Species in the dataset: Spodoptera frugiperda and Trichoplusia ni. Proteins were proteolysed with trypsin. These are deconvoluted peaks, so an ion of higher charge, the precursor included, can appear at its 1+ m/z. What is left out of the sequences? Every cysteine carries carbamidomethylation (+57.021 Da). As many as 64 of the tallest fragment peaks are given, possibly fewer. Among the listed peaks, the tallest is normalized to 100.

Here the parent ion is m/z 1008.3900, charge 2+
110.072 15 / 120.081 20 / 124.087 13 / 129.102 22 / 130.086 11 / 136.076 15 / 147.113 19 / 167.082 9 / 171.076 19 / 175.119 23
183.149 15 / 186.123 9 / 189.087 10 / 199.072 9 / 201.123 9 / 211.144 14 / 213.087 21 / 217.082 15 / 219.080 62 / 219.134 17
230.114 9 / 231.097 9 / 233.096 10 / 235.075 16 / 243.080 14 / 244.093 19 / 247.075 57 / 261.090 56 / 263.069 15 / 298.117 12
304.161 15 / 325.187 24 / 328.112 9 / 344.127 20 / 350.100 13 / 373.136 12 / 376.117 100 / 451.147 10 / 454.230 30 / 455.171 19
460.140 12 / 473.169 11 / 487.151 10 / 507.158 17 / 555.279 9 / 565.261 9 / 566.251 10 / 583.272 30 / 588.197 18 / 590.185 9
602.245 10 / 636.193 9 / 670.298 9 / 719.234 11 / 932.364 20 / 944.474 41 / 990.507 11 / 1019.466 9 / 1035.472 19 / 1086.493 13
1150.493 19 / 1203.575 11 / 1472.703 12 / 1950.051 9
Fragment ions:
b(3): 376.117
a(2): 219.080
b(2): 247.075
EPLN internal: 454.230
PLNEE internal: 583.272
PLN internal: 325.187
y(10): 1150.493
b(4): 507.158
y(2): 219.134
y(10)-64: 1086.493
SM[Oxidation]D internal: 350.100
NEE internal: 373.136
b(6)-18: 719.234
SM[Oxidation]DT internal: 451.147
y(2)-18: 201.123
What it could be:
  DMEMETEPLNEESM[Oxidation]DTV (90%)
Modifications: oxidation on M14
Calculated mass: 2014.7693 Da
Error: -1.9 ppm
Share of listed intensity explained: 37%
Cleavages seen: 5 of 16
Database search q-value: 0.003
From protein: Nuclear valosin-containing protein-like (LOC118267430, A0A2H1WAY0)
Position in protein: 849-865